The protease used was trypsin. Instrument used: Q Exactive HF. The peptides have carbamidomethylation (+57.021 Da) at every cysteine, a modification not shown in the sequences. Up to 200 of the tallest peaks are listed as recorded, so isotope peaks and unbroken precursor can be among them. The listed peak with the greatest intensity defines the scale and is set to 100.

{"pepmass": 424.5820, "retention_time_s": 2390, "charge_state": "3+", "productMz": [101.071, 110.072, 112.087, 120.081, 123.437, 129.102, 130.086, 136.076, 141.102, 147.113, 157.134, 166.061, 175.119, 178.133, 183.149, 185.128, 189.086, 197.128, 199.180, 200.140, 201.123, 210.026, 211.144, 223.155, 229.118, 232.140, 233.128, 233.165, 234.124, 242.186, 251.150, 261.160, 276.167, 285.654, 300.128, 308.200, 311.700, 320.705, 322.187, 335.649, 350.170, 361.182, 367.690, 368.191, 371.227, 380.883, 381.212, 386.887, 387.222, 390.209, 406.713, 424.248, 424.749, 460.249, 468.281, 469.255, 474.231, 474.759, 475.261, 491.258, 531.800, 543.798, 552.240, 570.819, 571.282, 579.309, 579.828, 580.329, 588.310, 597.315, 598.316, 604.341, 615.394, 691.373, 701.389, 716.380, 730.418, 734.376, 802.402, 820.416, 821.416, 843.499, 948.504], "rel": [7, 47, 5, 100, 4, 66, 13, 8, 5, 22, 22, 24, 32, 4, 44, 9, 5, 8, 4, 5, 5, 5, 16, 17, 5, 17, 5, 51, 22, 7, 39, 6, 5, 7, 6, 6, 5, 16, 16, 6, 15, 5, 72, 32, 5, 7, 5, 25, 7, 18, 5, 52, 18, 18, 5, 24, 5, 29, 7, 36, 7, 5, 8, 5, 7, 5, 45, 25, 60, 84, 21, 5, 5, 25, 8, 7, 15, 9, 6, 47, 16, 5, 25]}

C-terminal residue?
Arginine [R].

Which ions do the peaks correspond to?
* 112.087 = imm. R-NH3
* 175.119 = y1
* 183.149 = a2
* 211.144 = b2
* 276.167 = y2
* 371.227 = internal LKE
* 386.887 = y10³⁺
* 387.222 = y10³⁺ iso1
* 390.209 = y3
* 468.281 = internal PLKE
* 474.231 = y4-NH3
* 474.759 = y8²⁺
* 475.261 = y8²⁺ iso1
* 491.258 = y4
* 570.819 = y10-H2O²⁺
* 579.828 = y10²⁺
* 580.329 = y10²⁺ iso1
* 604.341 = y5
* 691.373 = y6
* 802.402 = y7-H2O
* 820.416 = y7
* 821.416 = y7 iso1
* 948.504 = y8

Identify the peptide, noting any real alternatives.
IPLKESLTNTR
Confidence in the match: 99%